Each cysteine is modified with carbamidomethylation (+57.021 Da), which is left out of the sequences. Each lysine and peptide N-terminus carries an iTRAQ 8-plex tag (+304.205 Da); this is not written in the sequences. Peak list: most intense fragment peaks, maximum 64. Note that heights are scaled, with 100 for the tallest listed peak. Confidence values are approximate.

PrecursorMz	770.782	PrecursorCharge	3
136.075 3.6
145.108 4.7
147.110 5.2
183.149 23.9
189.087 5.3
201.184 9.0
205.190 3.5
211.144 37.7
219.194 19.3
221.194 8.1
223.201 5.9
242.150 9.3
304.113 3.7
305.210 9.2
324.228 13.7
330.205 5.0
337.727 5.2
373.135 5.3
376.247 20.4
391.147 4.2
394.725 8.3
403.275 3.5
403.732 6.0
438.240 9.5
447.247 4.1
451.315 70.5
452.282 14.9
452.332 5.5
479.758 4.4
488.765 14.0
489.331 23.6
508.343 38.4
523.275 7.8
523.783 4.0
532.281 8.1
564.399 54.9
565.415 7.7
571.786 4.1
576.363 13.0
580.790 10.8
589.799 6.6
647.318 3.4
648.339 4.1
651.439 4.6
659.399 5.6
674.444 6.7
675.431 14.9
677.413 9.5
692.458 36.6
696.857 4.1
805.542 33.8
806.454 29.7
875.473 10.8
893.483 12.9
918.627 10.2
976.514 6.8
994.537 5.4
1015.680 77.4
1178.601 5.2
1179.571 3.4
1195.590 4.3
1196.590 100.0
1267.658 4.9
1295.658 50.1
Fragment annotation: [(451.315, "y1"), (564.399, "y2"), (692.458, "y3"), (805.542, "y4"), (403.275, "y4²⁺"), (918.627, "y5"), (1015.680, "y6"), (508.343, "y6²⁺"), (376.247, "b1"), (489.331, "b2"), (576.363, "b3"), (677.413, "b4"), (806.454, "b5"), (893.483, "b6"), (994.537, "b7"), (1196.590, "b9"), (1295.658, "b10"), (674.444, "y3-H2O"), (675.431, "y3-NH3"), (659.399, "b4-H2O"), (875.473, "b6-H2O"), (976.514, "b7-H2O"), (1267.658, "a10"), (183.149, "int(PL-CO)"), (189.087, "int(ST)"), (211.144, "int(PL)"), (242.150, "int(LQ)"), (304.113, "int(TSD)"), (324.228, "int(PLL)"), (391.147, "int(STSD)"), (452.282, "int(PLLQ)"), (305.210, "whole tag")]
Likeliest peptide: ALSTESTSDVPLLQIK
Reliability: 0.99
Modified residues: only the fixed ones
Theoretical neutral mass: 2309.3304 Da
Explained intensity: 79%
Bonds covered: 14 of 15
Protein: Uncharacterized protein (PTTT1_LOCUS32895, A0A8J9X8U2)
Protein's organism: Phaeodactylum tricornutum
Neutral mass: 2309.324 Da
Residues whose order the peaks leave open: S8-D9

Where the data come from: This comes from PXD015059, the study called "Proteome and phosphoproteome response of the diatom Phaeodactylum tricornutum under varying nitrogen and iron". The sample is from Phaeodactylum tricornutum. Conditions of this sample: material: cells. Peptides were produced with trypsin as the protease. What were the spectra measured on? LTQ Orbitrap Velos.